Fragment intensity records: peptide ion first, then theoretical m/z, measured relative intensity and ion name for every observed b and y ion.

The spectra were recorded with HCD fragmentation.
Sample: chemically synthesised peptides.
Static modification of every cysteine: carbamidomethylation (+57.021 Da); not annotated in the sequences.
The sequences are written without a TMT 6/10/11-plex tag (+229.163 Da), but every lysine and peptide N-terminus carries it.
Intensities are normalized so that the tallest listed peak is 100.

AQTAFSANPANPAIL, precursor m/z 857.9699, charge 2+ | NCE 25
x 1020.531, rel 100, id b8;
x 413.276, rel 89, id y4;
x 1302.664, rel 68, id b11;
x 1188.621, rel 29, id b10;
x 906.488, rel 24, id b7;
x 748.419, rel 20, id b5;
x 245.186, rel 18, id y2;
x 601.351, rel 13, id b4;
x 695.409, rel 13, id y7;
x 835.451, rel 10, id b6;
x 527.319, rel 7, id y5;
x 429.266, rel 3, id b2;
x 530.314, rel 3, id b3;
x 316.223, rel 2, id y3;
x 809.452, rel 2, id y8;
x 1117.584, rel 2, id b9;
x 301.207, rel 1, id b1

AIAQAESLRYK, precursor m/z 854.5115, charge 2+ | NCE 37
x 301.207, rel 100, id b1;
x 414.291, rel 61, id b2;
x 485.328, rel 40, id b3;
x 1294.732, rel 33, id y9;
x 613.387, rel 29, id b4;
x 539.339, rel 22, id y2;
x 895.556, rel 22, id y5;
x 1407.816, rel 22, id y10;
x 376.276, rel 21, id y1;
x 813.467, rel 18, id b6;
x 1095.636, rel 17, id y7;
x 1223.695, rel 17, id y8;
x 684.424, rel 15, id b5;
x 585.346, rel 12, id b9^2;
x 1024.599, rel 10, id y6;
x 704.411, rel 9, id y10^2;
x 448.282, rel 8, id y5^2;
x 900.499, rel 8, id b7;
x 695.440, rel 6, id y3;
x 808.524, rel 5, id y4;
x 647.869, rel 4, id y9^2;
x 1013.583, rel 4, id b8;
x 666.877, rel 3, id b10^2;
x 1169.684, rel 3, id b9;
x 548.322, rel 2, id y7^2;
x 1332.747, rel 2, id b10

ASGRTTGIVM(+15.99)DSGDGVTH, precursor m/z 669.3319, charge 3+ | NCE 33
x 156.077, rel 100, id y1;
x 257.124, rel 36, id y2;
x 825.901, rel 21, id b15^2;
x 797.391, rel 17, id b14^2;
x 667.850, rel 12, id b11^2;
x 536.819, rel 9, id b9^2;
x 875.436, rel 8, id b16^2;
x 413.214, rel 7, id y4;
x 487.285, rel 5, id b8^2;
x 925.959, rel 5, id b17^2;
x 610.337, rel 3, id b10^2;
x 672.295, rel 3, id y7;
x 388.239, rel 2, id b2;
x 711.366, rel 2, id b12^2;
x 739.877, rel 2, id b13^2;
x 973.563, rel 2, id b8;
x 1072.631, rel 2, id b9;
x 301.207, rel 1, id b1;
x 356.193, rel 1, id y3;
x 430.743, rel 1, id b7^2;
x 528.241, rel 1, id y5;
x 585.263, rel 1, id y6

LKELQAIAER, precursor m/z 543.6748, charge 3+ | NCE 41
x 535.852, rel 100, id b5^2;
x 175.119, rel 99, id y1;
x 571.371, rel 80, id b6^2;
x 415.281, rel 53, id b3^2;
x 471.823, rel 40, id b4^2;
x 800.462, rel 22, id y7;
x 559.320, rel 21, id y5;
x 627.913, rel 21, id b7^2;
x 929.505, rel 19, id y8;
x 727.953, rel 18, id b9^2;
x 687.378, rel 17, id y6;
x 343.254, rel 16, id b1;
x 643.885, rel 16, id y9^2;
x 375.199, rel 14, id y3;
x 488.283, rel 11, id y4;
x 663.431, rel 9, id b8^2;
x 350.760, rel 7, id b2^2;
x 304.162, rel 5, id y2;
x 829.555, rel 5, id b3;
x 1070.697, rel 4, id b5;
x 1141.734, rel 4, id b6

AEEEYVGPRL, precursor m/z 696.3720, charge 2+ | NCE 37
x 851.398, rel 100, id b5;
x 688.335, rel 96, id b4;
x 950.467, rel 55, id b6;
x 704.409, rel 44, id y6;
x 1007.488, rel 39, id b7;
x 559.292, rel 34, id b3;
x 301.207, rel 32, id b1;
x 430.250, rel 32, id b2;
x 630.825, rel 28, id b9^2;
x 833.452, rel 28, id y7;
x 962.494, rel 23, id y8;
x 442.277, rel 22, id y4;
x 1091.537, rel 22, id y9;
x 271.176, rel 17, id y5^2;
x 385.256, rel 11, id y3;
x 541.346, rel 9, id y5

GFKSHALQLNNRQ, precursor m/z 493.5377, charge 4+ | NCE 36
x 439.779, rel 100, id b4^2;
x 508.308, rel 94, id b5^2;
x 543.827, rel 61, id b6^2;
x 339.208, rel 55, id b5^3;
x 644.347, rel 45, id y5;
x 772.406, rel 37, id y6;
x 362.887, rel 33, id b6^3;
x 531.263, rel 33, id y4;
x 600.369, rel 22, id b7^2;
x 396.263, rel 18, id b3^2;
x 443.268, rel 10, id b8^3;
x 885.490, rel 10, id y7;
x 147.076, rel 9, id y1;
x 400.582, rel 7, id b7^3;
x 417.220, rel 7, id y3;
x 664.398, rel 7, id b8^2;
x 303.178, rel 3, id y2;
x 434.260, rel 3, id b2;
x 956.527, rel 3, id y8;
x 287.192, rel 1, id b1

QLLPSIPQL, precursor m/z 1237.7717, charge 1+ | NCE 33
x 584.397, rel 100, id b3;
x 471.313, rel 55, id b2;
x 768.482, rel 39, id b5;
x 881.566, rel 30, id b6;
x 357.213, rel 27, id y3;
x 358.229, rel 26, id b1;
x 654.382, rel 6, id y6;
x 681.450, rel 3, id b4;
x 260.160, rel 2, id y2;
x 767.466, rel 2, id y7;
x 1106.677, rel 1, id b8

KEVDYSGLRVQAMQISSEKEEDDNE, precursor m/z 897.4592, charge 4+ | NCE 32
x 688.715, rel 100, id b14^3;
x 465.787, rel 87, id b4^2;
x 1032.569, rel 86, id b14^2;
x 726.410, rel 65, id b15^3;
x 755.421, rel 46, id b16^3;
x 946.531, rel 43, id b19^3;
x 1109.245, rel 28, id b23^3;
x 1410.607, rel 28, id y10;
x 989.546, rel 24, id b20^3;
x 1329.132, rel 24, id y21^2;
x 646.029, rel 23, id b13^3;
x 968.540, rel 21, id b13^2;
x 1107.500, rel 19, id y7;
x 358.739, rel 18, id b2^2;
x 408.273, rel 18, id b3^2;
x 827.445, rel 17, id b18^3;
x 1089.111, rel 17, id b15^2;
x 1070.902, rel 16, id b22^3;
x 262.103, rel 15, id y2;
x 1323.575, rel 14, id y9;
x 1132.627, rel 12, id b16^2;
x 148.060, rel 10, id y1;
x 903.020, rel 10, id b12^2;
x 867.501, rel 9, id b11^2;
x 930.566, rel 8, id b4;
x 750.242, rel 7, id y6;
x 294.218, rel 6, id b1^2;
x 547.318, rel 6, id b5^2;
x 602.349, rel 6, id b12^3;
x 377.130, rel 5, id y3;
x 590.834, rel 5, id b6^2